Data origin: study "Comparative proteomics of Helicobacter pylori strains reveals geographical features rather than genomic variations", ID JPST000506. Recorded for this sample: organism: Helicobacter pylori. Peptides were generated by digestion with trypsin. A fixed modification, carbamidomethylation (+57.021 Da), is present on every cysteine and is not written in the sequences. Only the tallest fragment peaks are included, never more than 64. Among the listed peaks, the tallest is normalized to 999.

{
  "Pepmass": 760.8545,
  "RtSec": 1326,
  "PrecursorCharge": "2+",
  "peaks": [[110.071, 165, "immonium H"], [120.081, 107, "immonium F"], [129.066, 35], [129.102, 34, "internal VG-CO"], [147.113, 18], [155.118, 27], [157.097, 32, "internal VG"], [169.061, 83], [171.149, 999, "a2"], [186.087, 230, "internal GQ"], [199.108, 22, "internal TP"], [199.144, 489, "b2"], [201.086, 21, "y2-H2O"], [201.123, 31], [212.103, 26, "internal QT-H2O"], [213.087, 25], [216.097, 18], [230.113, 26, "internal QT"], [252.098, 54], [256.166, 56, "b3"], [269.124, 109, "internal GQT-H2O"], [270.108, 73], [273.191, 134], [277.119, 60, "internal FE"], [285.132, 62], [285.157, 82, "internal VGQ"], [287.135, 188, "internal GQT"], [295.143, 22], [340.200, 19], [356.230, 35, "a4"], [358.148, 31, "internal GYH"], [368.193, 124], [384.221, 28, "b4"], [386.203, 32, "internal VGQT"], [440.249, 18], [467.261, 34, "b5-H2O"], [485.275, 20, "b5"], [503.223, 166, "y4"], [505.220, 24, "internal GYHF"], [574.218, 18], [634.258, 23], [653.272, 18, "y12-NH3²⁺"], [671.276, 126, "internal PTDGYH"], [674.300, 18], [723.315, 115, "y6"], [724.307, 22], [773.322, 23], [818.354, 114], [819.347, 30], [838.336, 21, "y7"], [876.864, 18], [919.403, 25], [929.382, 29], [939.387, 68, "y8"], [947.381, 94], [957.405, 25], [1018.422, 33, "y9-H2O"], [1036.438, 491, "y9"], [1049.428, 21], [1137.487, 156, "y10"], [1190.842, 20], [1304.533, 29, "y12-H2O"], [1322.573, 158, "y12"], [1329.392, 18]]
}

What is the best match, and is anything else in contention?
VVGQTPTDGYHFEA
Confidence: 0.99

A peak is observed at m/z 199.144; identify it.
m/z 199.144 is assigned as b2, that is, the first 2 residues (VV), charge 1+.

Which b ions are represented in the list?
b2, b3, b4 and b5.

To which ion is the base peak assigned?
You are looking at a2 at m/z 171.149, which corresponds to the first 2 residues (VV), charge 1+, minus CO.